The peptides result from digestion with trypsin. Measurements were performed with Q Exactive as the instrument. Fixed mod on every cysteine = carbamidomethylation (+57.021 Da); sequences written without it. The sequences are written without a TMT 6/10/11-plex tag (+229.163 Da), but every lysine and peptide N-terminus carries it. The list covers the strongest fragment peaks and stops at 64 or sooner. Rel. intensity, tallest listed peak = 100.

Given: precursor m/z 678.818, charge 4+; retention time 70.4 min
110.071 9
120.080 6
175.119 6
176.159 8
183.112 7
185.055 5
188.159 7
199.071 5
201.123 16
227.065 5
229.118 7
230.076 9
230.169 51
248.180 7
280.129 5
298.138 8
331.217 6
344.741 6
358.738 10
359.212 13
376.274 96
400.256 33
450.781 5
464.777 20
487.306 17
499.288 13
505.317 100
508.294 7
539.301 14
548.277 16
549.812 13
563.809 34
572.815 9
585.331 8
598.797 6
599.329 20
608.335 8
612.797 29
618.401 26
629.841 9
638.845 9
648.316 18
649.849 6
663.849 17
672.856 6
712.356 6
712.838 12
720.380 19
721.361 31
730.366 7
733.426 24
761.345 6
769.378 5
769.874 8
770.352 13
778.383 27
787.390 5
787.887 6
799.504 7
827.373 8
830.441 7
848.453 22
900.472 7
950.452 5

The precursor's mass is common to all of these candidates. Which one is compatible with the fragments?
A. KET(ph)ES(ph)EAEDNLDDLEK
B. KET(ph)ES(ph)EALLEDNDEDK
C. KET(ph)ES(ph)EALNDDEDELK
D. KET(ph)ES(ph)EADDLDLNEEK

A (KET(ph)ES(ph)EAEDNLDDLEK). Compare the matched b and y ions: 6 for A, 2 for B, 4 for C and 3 for D.

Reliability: very strong
Peak labels:
  201.123 int LD-CO
  229.118 int LD
  230.076 int DN
  230.169 intact tag
  358.738 b2^2
  376.274 y1
  400.256 b3-H3PO4^2
  464.777 b4-H3PO4^2
  487.306 y2-H2O
  505.317 y2
  548.277 b5-H3PO4^2
  612.797 b6-H3PO4^2
  618.401 y3
  648.316 b7-H3PO4^2
  712.838 b8-H3PO4^2
  733.426 y4
  770.352 b9-H3PO4^2
  799.504 b3-H3PO4
  827.373 b10-H3PO4^2
  830.441 y5-H2O
  848.453 y5